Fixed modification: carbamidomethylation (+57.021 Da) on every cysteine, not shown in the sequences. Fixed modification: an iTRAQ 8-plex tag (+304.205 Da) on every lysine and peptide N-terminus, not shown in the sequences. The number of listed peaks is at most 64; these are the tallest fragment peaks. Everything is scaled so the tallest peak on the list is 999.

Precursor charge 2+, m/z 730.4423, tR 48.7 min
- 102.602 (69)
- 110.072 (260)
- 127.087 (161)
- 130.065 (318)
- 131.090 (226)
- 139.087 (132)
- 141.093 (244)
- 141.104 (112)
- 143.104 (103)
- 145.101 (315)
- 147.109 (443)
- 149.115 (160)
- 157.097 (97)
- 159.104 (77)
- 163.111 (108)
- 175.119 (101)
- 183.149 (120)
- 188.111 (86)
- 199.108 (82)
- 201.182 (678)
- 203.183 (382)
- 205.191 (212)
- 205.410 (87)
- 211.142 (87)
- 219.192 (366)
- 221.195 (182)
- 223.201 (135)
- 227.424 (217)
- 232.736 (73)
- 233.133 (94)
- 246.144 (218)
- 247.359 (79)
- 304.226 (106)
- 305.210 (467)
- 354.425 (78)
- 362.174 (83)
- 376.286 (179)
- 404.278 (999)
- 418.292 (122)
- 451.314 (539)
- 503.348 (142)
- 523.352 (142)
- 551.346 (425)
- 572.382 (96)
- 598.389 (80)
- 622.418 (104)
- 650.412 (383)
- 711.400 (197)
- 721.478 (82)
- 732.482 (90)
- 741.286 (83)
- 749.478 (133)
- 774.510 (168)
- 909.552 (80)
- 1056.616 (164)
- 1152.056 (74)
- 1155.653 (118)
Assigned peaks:
ion	m/z
y1 +K	451.31
y3 +ME	711.40
y6 +FVV	1056.62
b1 +V	404.28
b2 +F	551.35
b3 +V	650.41
b4 +V	749.48
a1	376.29
a2	523.35
a3	622.42
intact tag	305.21
Rank 1: VFVVMEK
Estimated probability: 85%
Other candidates: anything else (confidence 15%)
Modifications: only the fixed ones | Molecular formula: C54[13C]14H114N14[15N]2O16S | Theoretical neutral mass: 1458.8730 Da | Precursor mass error: -2.0 ppm | Bonds covered: 5 of 6 | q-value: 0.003 | Neutral mass: 1458.870 Da

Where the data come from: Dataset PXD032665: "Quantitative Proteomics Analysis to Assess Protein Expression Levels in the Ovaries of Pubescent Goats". This sample is of Capra hircus origin. Experimental condition: strain: Anhui white goat; material: ovary; itraq mix: prepubertal and pubertal ovaries. The digesting enzyme was trypsin. The instrument was Q Exactive HF.